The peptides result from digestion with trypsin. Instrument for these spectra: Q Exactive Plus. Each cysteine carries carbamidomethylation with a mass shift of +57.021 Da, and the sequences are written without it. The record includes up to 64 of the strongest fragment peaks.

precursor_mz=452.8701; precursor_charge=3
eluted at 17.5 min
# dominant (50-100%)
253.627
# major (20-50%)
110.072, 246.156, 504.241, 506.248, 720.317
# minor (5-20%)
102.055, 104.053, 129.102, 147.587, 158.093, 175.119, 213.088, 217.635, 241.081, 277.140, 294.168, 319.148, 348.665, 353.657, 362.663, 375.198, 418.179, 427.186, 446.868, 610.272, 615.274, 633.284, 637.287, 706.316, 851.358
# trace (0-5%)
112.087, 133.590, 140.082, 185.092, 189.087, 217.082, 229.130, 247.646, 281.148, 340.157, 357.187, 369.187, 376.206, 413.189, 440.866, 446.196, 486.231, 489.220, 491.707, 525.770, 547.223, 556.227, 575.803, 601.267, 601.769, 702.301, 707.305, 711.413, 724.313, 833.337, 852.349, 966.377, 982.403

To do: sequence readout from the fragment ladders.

Precursor at m/z 452.8701 and 3+, hence neutral mass 1355.588 Da.

y series, read from the C-terminus, starting from water plus a proton (19.018):
y1 175.119: +156.101 = R
y2 246.156: +71.037 = A
y3 375.198: +129.042 = E
y4 504.241: +129.043 = E
y5 633.284: +129.043 = E
y6 720.317: +87.033 = S
y7 851.358: +131.041 = M
y8 966.377: +115.019 = D
Interval from the last y ion to the full peptide (MH+): 390.22 = a gap that this step does not resolve

b series, N-terminal residue first, counted from a proton (1.007):
b2 294.168: +293.161 = a gap that fits H + R (order open)
b4 506.248: +212.080 = a gap that fits D + P (order open)
b5 637.287: +131.039 = M
b6 724.313: +87.026 = S
b8 982.403: +258.090 = a gap consistent with E + E
From the last b ion to the whole peptide (MH+, less water): 356.18 = a gap that this step does not resolve

Joining the ladders at b 294.168 and y 966.377: 97.06 = P

Putting the steps together: [293.161]PDMSEEEAR. This is not a full sequence.

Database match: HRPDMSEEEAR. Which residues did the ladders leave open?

293.161 = HR (calculated 293.160)
The peptide's calculated mass is 1355.589 Da.

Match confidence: 0.99
Marked peaks:
imm E	102.055
imm M	104.053
imm H	110.072
imm R-NH3	112.087
b2++	147.587
y1-NH3+	158.093
y1+	175.119
int(PD-CO)	185.092
int(SE-CO)	189.087
int(PD)	213.088
int(SE)	217.082
y2-NH3+	229.130
y2+	246.156
b4++	253.627
b2-NH3+	277.140
b2+	294.168
b5++	319.148
b6-H2O++	353.657
y3-H2O+	357.187
b6++	362.663
int(RPD)	369.187
y3+	375.198
b7-H2O++	418.179
b7++	427.186
prec-H2O+++	446.868
y4-H2O+	486.231
b4-NH3+	489.220
b8++	491.707
y4+	504.241
b4+	506.248
b9-H2O++	547.223
b9++	556.227
y10-H2O++	601.267
y10-H2O++ 13C	601.769
y10++	610.272
y5-H2O+	615.274
y5+	633.284
b5+	637.287
y6-H2O+	702.301
b6-H2O+	706.316
y6+	720.317
b6+	724.313
y7+	851.358
y8+	966.377
b8+	982.403